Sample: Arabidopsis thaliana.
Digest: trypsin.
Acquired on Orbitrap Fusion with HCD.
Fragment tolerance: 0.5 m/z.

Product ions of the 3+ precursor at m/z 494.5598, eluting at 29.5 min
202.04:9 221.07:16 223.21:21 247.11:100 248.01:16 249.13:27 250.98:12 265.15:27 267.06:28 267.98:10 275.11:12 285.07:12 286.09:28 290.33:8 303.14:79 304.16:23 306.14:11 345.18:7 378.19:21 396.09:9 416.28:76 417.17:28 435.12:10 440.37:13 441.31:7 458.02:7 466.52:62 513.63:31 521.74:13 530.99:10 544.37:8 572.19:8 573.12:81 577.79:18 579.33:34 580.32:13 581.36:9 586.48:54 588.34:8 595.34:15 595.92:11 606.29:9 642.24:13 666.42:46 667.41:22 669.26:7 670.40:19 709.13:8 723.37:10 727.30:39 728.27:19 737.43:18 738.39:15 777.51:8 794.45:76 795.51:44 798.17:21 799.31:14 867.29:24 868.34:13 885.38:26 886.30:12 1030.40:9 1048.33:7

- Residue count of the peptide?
  Peptide length = 12 residues.

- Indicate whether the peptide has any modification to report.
  No modification to report.

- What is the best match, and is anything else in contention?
  EYEEHGASYIQR
Assignment confidence: 0.99
Not ruled out: none found

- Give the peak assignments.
  265.15: a2; 275.11: b2-18; 290.33: y4(2+); 303.14: y2; 416.28: y3; 417.17: y3 iso1; 466.52: y8(2+); 530.99: y9(2+); 579.33: y4; 580.32: y4 iso1; 586.48: y10-18(2+); 595.34: y10(2+); 666.42: y5; 667.41: y5 iso1; 727.30: b6-18; 728.27: b6-18 iso1; 737.43: y6; 777.51: y7-17; 794.45: y7; 795.51: y7 iso1; 885.38: b8-18; 886.30: b8-18 iso1; 1048.33: b9-18